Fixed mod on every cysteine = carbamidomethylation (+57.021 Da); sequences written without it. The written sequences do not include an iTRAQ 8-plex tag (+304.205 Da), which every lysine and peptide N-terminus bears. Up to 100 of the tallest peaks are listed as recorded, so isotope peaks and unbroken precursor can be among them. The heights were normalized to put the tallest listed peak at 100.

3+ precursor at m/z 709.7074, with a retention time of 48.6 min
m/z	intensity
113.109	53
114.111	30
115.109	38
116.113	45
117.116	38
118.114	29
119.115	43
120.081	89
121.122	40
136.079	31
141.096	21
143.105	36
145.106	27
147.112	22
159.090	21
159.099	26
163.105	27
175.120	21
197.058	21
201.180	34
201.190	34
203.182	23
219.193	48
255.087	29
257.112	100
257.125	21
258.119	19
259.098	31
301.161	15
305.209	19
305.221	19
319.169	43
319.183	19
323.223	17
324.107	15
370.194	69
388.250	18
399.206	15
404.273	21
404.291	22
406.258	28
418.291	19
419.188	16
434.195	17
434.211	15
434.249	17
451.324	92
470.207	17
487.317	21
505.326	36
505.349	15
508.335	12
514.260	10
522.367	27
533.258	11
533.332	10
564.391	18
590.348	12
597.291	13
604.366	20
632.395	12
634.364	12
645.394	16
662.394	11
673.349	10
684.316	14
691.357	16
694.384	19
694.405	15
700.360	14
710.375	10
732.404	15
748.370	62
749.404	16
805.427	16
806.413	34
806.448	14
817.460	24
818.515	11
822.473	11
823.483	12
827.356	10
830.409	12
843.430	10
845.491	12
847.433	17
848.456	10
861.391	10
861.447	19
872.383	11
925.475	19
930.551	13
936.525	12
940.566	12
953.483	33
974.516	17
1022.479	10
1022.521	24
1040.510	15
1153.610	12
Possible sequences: {"VTEDGFSLLLSQVN[Deamidated]GSR": 0.99}
Mods: deamidation on N14
Elemental formula: C85[13C]7H151N24[15N]O32
Monoisotopic mass: 2126.1162 Da
Explained intensity: 30%
Bond coverage: 13 of 16
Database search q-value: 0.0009
Order taken from the database: L10-Q12, G15-S16
Assigned peaks:
  113.109 reporter ion
  116.113 reporter ion
  119.115 reporter ion
  319.169 y3
  121.122 reporter ion
  117.116 reporter ion
  115.109 reporter ion
  505.326 b2
  806.413 b5
  953.483 b6
  114.111 reporter ion
  118.114 reporter ion
  1022.521 b7-H2O
  487.317 b2-H2O
  175.120 y1
  404.273 b1
  305.209 intact tag
  861.447 y8
  434.195 y4
  974.516 y9
  749.404 b4
  1040.510 b7
  301.161 y3-H2O
  1153.610 b8
  634.364 b3
  533.258 y5
  843.430 y8-H2O

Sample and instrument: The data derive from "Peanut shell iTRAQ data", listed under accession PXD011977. Source organism: Arachis hypogaea. The sample: run type: fraction series; material: shell; extract: high-pH reversed-phase peptide fraction; itraq channels: mixed treatment conditions. Digested with trypsin. Measurements were performed with TripleTOF 5600 as the instrument.